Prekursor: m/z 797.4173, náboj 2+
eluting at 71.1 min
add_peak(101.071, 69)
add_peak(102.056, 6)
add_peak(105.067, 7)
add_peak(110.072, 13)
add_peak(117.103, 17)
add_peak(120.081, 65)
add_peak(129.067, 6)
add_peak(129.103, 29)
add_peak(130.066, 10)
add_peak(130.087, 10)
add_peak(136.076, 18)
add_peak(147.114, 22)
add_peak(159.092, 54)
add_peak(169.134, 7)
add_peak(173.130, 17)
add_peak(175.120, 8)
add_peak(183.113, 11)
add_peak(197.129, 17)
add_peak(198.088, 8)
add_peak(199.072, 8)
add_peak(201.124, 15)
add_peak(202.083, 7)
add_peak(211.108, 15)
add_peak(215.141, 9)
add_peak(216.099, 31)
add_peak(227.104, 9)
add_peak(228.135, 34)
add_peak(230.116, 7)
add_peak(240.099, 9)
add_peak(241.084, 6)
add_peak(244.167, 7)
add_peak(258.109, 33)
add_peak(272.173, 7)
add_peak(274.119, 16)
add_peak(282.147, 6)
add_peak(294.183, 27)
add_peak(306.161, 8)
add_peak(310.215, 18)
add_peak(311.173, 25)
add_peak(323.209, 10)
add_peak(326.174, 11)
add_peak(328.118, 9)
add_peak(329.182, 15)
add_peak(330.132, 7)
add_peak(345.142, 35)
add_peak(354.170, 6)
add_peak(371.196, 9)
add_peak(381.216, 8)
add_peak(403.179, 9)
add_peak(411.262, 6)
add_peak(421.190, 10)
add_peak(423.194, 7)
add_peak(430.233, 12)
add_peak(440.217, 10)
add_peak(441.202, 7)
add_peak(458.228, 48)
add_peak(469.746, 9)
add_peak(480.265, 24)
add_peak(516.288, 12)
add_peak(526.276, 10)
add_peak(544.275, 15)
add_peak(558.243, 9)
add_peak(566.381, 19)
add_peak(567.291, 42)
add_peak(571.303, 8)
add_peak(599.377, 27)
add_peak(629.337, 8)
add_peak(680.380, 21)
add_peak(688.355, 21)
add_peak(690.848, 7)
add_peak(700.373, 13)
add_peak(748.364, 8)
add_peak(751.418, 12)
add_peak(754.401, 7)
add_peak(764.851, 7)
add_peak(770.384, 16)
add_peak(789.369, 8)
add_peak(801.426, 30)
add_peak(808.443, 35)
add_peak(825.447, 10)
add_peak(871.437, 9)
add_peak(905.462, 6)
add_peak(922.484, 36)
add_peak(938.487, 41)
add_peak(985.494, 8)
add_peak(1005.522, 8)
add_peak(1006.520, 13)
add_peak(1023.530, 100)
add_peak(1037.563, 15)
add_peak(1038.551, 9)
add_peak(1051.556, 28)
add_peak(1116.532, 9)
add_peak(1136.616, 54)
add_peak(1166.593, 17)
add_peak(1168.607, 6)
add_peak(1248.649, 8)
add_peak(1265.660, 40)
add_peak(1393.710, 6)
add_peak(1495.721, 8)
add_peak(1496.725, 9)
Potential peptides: {"LSQEITNGALSWFK": "confident"}
Mods: none
Monoisotopic mass: 1592.8199 Da
Protein match: Phosphatidylinositol 4-kinase STT4 (STT4, P37297)
Residues: 1266-1279
Taxon: Saccharomyces cerevisiae
Order not shown by the fragments: L1-S2
Fragment annotation:
101.071 → imm(Q)
102.056 → imm(E)
120.081 → imm(F)
129.067 → int. GA
129.103 → y1-H2O
130.087 → y1-NH3
147.114 → y1
159.092 → imm(W)
173.130 → a2
183.113 → b2-H2O
197.129 → int. IT-H2O
198.088 → int. SQ-H2O
201.124 → b2
215.141 → int. IT
216.099 → int. SQ
230.116 → int. QE-CO
240.099 → int. QE-H2O
258.109 → int. QE
274.119 → int. SW
294.183 → y2
311.173 → b3-H2O
329.182 → b3
345.142 → int. SQE
371.196 → int. QEI
403.179 → int. SWF-H2O
421.190 → int. SWF
430.233 → a4
440.217 → b4-H2O
441.202 → b4-NH3
458.228 → b4
480.265 → y3
567.291 → y4
680.380 → y5
688.355 → y12-H2O(2+)
751.418 → y6
808.443 → y7
905.462 → y8-NH3
922.484 → y8
1005.522 → y9-H2O
1023.530 → y9
1136.616 → y10
1265.660 → y11
1393.710 → y12

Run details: Sample organism: Saccharomyces cerevisiae. Recorded for this sample: material: mitochondria; method: Orbitrap Exploris 480, DDA positive mode. Digestion of the proteins employed trypsin.